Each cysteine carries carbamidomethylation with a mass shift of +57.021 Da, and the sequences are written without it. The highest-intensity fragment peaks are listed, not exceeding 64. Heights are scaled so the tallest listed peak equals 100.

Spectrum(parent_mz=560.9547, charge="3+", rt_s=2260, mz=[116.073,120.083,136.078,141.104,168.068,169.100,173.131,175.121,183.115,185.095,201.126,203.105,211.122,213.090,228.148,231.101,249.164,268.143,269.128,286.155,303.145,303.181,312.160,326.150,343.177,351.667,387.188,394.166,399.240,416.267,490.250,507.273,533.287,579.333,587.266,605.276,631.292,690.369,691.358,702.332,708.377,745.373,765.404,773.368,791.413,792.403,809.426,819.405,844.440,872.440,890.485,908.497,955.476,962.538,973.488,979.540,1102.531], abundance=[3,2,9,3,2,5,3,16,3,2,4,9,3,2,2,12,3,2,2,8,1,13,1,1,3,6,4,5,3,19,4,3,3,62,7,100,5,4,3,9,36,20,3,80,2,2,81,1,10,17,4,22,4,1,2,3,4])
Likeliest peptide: ARDFDPAVTEYIQR
Estimated confidence: very strong, 99%
Mods: none
Theoretical neutral mass: 1679.8267 Da
Mass error: +9.2 ppm
Protein: Fructose-1,6-bisphosphatase 1 (FBP1, P09467)
Residues: 217-230
Neutral mass: 1679.842 Da
Assignments:
b5: 605.276
y6: 809.426
b7: 773.368
y4: 579.333
y5: 708.377
y7: 908.497
a7: 745.373
y3: 416.267
b8: 872.440
y1: 175.121
y2: 303.181
internal TE: 231.101
a8: 844.440
internal TE-CO: 203.105
b6: 702.332
immonium Y: 136.078
y2-NH3: 286.155
b5-H2O: 587.266
b6++: 351.667
internal PA: 169.100
internal TEY: 394.166
b9-H2O: 955.476
b7++: 387.188
y7-H2O: 890.485
internal VT: 201.126
b10: 1102.531
y5-H2O: 690.369
b4: 490.250
b2-NH3: 211.122
internal VT-H2O: 183.115
b3: 343.177
y8: 979.540
internal PA-CO: 141.104
y3-NH3: 399.240
internal VT-CO: 173.131
y6-NH3: 792.403
b9: 973.488
internal DP-CO: 185.095
y6-H2O: 791.413
immonium F: 120.083
b2: 228.148
internal DP: 213.090
b5++: 303.145
b3-NH3: 326.150

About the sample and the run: Sample organism: Homo sapiens. Fragmentation mode: HCD.